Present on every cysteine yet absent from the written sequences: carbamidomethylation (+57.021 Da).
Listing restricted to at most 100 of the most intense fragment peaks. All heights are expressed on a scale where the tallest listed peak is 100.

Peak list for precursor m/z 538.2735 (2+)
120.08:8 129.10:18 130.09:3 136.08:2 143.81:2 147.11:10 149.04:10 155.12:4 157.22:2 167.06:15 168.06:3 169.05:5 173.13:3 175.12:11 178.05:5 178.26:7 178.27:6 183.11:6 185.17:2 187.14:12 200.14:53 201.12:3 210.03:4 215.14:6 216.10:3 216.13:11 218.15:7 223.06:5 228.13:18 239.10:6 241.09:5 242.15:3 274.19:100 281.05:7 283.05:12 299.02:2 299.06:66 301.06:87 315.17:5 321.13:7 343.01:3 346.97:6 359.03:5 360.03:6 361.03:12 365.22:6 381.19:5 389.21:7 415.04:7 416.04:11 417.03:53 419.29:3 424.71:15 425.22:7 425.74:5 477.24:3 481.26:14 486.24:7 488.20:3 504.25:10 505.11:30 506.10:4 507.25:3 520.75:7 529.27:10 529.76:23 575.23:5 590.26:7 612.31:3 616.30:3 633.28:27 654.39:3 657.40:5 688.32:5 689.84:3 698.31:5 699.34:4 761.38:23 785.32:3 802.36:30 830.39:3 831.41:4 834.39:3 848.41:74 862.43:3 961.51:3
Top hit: NLSKEDDVR (confidence 99%)
Modifications: none
Precursor error: +1.8 ppm
Cleavages seen: 7 of 8
Taxon: Mus musculus
Precursor neutral mass: 1074.532 Da
Labelled peaks: 274.19 -> y2, 848.41 -> y7, 200.14 -> a2, 802.36 -> b7, 633.28 -> y5, 761.38 -> y6, 529.76 -> prec-NH3++, 228.13 -> b2, 424.71 -> y7++, 481.26 -> y8++, 175.12 -> y1, 216.13 -> internal-SK, 529.27 -> prec-H2O++, 389.21 -> y3, 183.11 -> internal-LS-H2O, 381.19 -> y6++, 315.17 -> b3, 201.12 -> internal-LS, 173.13 -> internal-LS-CO, 488.20 -> internal-KEDD, 830.39 -> y7-H2O, 785.32 -> b7-NH3

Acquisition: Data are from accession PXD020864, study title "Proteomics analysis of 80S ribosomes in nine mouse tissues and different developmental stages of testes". Biological source: Mus musculus. Sample conditions: material: kidney; time: adult; extract: 80S ribosome (monosome) proteins. Protease used: trypsin. Instrument = Orbitrap Fusion Lumos; fragmentation = HCD.